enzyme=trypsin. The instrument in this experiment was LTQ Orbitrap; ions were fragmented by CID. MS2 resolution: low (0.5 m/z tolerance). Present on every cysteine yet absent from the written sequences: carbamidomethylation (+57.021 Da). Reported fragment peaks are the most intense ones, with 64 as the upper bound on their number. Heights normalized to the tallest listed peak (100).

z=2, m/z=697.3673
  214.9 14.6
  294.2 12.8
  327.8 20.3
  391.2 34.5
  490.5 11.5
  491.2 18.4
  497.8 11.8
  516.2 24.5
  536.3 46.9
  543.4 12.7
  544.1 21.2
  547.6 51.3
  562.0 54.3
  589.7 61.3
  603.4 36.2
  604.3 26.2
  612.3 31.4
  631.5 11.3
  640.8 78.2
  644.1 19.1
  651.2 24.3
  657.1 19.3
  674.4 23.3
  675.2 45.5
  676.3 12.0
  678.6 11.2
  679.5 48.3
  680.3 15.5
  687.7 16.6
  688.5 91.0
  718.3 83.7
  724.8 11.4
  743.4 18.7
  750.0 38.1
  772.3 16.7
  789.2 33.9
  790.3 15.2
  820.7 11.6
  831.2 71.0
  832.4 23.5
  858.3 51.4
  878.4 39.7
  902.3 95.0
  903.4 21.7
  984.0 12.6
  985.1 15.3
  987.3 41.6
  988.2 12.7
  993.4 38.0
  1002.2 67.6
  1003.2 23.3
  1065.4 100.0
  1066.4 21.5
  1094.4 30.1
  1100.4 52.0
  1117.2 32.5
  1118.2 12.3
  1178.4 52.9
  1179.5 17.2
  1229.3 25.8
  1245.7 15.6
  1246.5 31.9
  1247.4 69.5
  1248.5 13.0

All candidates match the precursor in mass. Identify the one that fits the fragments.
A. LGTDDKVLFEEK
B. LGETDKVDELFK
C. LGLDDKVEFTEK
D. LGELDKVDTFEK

B (LGETDKVDELFK). Ion types: b and y; matched: 5 for A, 17 for B, 5 for C and 7 for D.

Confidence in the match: 99%
Labelled peaks:
516.2,b5
536.3,y4
612.3,y10(2+)
640.8,y11(2+)
644.1,b6
651.2,y5
688.5,prec-H2O(2+)
858.3,b8
878.4,y7
987.3,b9
988.2,b9 isotope
993.4,y8
1094.4,y9
1100.4,b10
1247.4,b11
1248.5,b11 isotope